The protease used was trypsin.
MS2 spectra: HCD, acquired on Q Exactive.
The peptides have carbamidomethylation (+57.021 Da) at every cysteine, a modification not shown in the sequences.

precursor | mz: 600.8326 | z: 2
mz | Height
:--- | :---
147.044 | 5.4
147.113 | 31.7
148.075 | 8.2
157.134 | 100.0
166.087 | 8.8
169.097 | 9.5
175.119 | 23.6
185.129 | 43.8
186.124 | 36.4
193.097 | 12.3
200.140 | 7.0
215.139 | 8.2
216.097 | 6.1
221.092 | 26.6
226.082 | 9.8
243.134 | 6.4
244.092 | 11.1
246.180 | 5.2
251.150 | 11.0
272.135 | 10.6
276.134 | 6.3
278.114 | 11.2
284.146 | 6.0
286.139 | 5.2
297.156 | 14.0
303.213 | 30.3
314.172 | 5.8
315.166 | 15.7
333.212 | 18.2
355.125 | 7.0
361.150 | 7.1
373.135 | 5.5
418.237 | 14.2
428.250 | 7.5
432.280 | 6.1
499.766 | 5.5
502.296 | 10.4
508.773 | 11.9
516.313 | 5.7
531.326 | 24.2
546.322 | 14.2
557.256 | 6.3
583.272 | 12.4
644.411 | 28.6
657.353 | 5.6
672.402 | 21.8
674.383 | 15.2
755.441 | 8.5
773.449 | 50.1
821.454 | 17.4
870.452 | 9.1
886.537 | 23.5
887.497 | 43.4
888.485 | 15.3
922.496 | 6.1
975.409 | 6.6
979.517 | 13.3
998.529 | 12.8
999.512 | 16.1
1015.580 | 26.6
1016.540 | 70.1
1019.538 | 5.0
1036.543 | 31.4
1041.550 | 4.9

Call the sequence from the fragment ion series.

Neutral precursor mass: 1199.651 Da, from m/z 600.8326 at charge 2+.

y ions in order from the C-terminus, measured from water plus a proton (19.018):
y1 147.113: +128.095 = K
y2 303.213: +156.100 = R
y3 418.237: +115.024 = D
y4 531.326: +113.089 = L/I
y5 644.411: +113.085 = L/I
y6 773.449: +129.038 = E
y7 887.497: +114.048 = N
y8 1016.540: +129.043 = E
From the final y ion to the full peptide (MH+): 184.12 = a gap that may be A + L/I (this step gives no order)

The b-ion series, read from the N-terminus, with a start of 1.007 (one proton):
b2 185.129: +184.122 = a gap that may be A + L/I (this step gives no order)
b3 314.172: +129.043 = E
b5 557.256: +243.084 = a gap that may be D + Q, or E + N, or G + W (this step gives no order)

So far the sequence reads <184.122>ENELLDRK, with masses in place of the unread parts. L stands for leucine or isoleucine, which have the same mass.

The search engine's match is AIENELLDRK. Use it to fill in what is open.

AI accounts for the 184.122 gap (calc. 184.121).
Its calculated mass is 1199.651 Da, and the precursor gives 1199.651.

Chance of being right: 0.99
Interpreted peaks: 147.113 is y1+ | 157.134 is a2+ | 185.129 is b2+ | 215.139 is int IE-CO | 216.097 is int EN-CO | 226.082 is int EN-H2O | 243.134 is int IE | 244.092 is int EN | 272.135 is int DR | 303.213 is y2+ | 314.172 is b3+ | 355.125 is int ENE-H2O | 373.135 is int ENE | 418.237 is y3+ | 499.766 is y8-H2O++ | 508.773 is y8++ | 531.326 is y4+ | 557.256 is b5+ | 644.411 is y5+ | 755.441 is y6-H2O+ | 773.449 is y6+ | 887.497 is y7+ | 998.529 is y8-H2O+ | 999.512 is y8-NH3+ | 1016.540 is y8+ | 1036.543 is b9-H2O+
Probable co-eluting peptide: YGGTFQNVSVK, 2+, precursor 600.31. Ions: 221.092 is b2+ | 246.180 is y2+ | 278.114 is b3+ | 333.212 is y3+ | 432.280 is y4+ | 546.322 is y5+ | 674.383 is y6+ | 821.454 is y7+ | 922.496 is y8+ | 979.517 is y9+